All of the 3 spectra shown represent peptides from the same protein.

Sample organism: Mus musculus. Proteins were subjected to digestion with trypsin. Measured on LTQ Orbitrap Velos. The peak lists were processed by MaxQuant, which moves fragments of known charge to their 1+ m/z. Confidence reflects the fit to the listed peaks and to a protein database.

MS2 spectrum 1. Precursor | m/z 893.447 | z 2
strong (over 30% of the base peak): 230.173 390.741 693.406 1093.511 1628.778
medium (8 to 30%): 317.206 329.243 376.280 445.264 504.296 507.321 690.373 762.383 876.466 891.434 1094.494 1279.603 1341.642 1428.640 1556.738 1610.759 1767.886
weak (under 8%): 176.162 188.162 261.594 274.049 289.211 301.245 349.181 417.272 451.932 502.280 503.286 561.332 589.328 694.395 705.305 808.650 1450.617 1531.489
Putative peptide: (+229.16)-SQGSTSNSDWMK(+229.16)
Probability correct: 99%
Peaks accounted for: 376.280: y1 | 507.321: y2 | 693.406: y3 | 1341.642: y10 | 317.206: b1 | 445.264: b2 | 502.280: b3 | 589.328: b4 | 690.373: b5 | 891.434: b7 | 1093.511: b9 | 1279.603: b10 | 289.211: a1 | 417.272: a2 | 230.173: intact tag

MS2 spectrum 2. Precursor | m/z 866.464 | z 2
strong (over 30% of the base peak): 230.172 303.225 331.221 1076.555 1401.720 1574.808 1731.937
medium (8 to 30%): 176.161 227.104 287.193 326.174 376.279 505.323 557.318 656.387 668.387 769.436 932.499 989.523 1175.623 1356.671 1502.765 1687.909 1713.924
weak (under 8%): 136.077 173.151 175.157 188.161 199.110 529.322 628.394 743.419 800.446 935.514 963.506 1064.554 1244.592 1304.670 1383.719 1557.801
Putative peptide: (+229.16)-TPEVSGYTYEK(+229.16)
Probability correct: 99%
Peaks accounted for: 376.279: y1 | 505.323: y2 | 668.387: y3 | 769.436: y4 | 932.499: y5 | 989.523: y6 | 1076.555: y7 | 1175.623: y8 | 1304.670: y9 | 1401.720: y10 | 331.221: b1 | 557.318: b3 | 656.387: b4 | 743.419: b5 | 800.446: b6 | 963.506: b7 | 1064.554: b8 | 1356.671: b10 | 1383.719: y10-H2O | 303.225: a1 | 529.322: a3 | 628.394: a4 | 935.514: a7 | 1731.937: p | 199.110: int. PE-CO | 227.104: int. PE | 326.174: int. PEV | 136.077: Y immonium | 230.172: intact tag

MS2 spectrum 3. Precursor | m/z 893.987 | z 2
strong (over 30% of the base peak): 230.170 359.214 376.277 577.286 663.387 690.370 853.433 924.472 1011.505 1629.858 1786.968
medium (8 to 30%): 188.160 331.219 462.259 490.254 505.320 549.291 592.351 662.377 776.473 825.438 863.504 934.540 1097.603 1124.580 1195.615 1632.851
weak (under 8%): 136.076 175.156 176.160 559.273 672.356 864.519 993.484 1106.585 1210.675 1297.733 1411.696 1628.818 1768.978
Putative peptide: (+229.16)-EMSLYASLASEK(+229.16)
Probability correct: 99%
Peaks accounted for: 376.277: y1 | 505.320: y2 | 592.351: y3 | 663.387: y4 | 776.473: y5 | 863.504: y6 | 934.540: y7 | 1097.603: y8 | 1297.733: y10 | 359.214: b1 | 490.254: b2 | 577.286: b3 | 690.370: b4 | 853.433: b5 | 924.472: b6 | 1011.505: b7 | 1124.580: b8 | 1195.615: b9 | 1411.696: b11 | 559.273: b3-H2O | 672.356: b4-H2O | 993.484: b7-H2O | 1106.585: b8-H2O | 331.219: a1 | 462.259: a2 | 549.291: a3 | 662.377: a4 | 825.438: a5 | 1786.968: p | 136.076: Y immonium | 230.170: intact tag

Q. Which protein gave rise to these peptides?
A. Microtubule-associated protein 1B (Map1b, P14873).